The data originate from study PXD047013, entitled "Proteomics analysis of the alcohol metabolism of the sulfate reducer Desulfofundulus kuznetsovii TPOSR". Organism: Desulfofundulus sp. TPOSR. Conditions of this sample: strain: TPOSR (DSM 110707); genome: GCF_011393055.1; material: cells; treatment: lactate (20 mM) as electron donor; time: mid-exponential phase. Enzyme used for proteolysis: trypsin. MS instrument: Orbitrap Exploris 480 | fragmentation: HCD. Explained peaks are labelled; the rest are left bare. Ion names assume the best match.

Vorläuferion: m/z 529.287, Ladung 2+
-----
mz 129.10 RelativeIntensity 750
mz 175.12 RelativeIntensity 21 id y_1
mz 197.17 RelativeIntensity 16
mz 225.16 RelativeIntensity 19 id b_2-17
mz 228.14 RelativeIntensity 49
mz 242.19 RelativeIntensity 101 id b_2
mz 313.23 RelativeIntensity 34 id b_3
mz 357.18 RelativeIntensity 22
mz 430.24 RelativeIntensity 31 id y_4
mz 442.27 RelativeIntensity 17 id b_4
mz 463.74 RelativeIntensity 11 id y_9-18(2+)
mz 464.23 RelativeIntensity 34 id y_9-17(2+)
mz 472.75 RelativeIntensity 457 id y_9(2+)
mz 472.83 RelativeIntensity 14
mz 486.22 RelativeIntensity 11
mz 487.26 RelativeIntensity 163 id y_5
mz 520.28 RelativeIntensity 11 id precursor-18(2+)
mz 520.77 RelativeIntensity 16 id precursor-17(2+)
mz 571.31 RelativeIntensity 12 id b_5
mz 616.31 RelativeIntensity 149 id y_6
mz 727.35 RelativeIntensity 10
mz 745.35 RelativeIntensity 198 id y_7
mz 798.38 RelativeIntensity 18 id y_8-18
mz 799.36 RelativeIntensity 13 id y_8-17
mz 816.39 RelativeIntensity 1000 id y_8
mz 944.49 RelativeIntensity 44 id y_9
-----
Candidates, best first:
1. IKAEEGPASR | 99%
PTMs: none; Elemental formula: C44H76N14O16; Theoretical neutral mass: 1056.5564 Da; Share of listed intensity explained: 73%; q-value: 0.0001; Residues the ladder does not order: P7-S9